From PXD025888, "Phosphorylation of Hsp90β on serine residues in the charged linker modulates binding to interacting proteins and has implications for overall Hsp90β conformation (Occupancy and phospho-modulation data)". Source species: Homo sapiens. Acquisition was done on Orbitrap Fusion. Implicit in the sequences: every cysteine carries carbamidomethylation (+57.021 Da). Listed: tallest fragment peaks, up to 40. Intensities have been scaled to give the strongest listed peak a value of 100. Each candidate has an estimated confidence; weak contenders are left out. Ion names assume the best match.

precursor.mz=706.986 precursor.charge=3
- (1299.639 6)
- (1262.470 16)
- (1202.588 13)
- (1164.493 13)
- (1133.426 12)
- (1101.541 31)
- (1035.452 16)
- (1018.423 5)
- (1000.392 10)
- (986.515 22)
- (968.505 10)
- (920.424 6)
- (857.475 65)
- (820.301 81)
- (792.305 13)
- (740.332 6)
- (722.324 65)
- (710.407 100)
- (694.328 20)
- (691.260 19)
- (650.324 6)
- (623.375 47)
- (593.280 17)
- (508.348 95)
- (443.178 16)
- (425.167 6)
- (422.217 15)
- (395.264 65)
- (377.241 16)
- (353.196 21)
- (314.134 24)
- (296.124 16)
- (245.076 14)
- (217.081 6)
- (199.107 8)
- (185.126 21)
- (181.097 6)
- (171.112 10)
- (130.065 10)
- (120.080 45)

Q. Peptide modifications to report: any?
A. Yes, the peptide is modified: a heavy SILAC label on R1, phosphorylation on S3 and a heavy SILAC label on R17.

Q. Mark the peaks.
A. y1 = 185.126 | y3 = 395.264 | y4 = 508.348 | y5 = 623.375 | y6 = 710.407 | y7 = 857.475 | y8 = 986.515 | y9 = 1101.541 | y10 = 1202.588 | y11 = 1299.639 | y11++ = 650.324 | b2 = 353.196 | b5 = 691.260 | b6 = 820.301 | b9 = 1133.426 | b10 = 1262.470 | y8-H2O = 968.505 | b3-H3PO4 = 422.217 | b5-H3PO4 = 593.280 | b6-H3PO4 = 722.324 | b8-H3PO4 = 920.424 | b8-H2O = 1000.392 | b9-H3PO4 = 1035.452 | b10-H3PO4 = 1164.493 | a6 = 792.305 | int. PT-CO = 171.112 | int. PT-H2O = 181.097 | int. PT = 199.107 | int. TD = 217.081 | int. DE = 245.076 | int. PTD-H2O = 296.124 | int. PTD = 314.134 | int. EPTD = 443.178 | Imm-F = 120.080

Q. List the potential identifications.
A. R(+10)WS(ph)GNEPTDEFSDLPLR(+10)
Posterior probability: 99%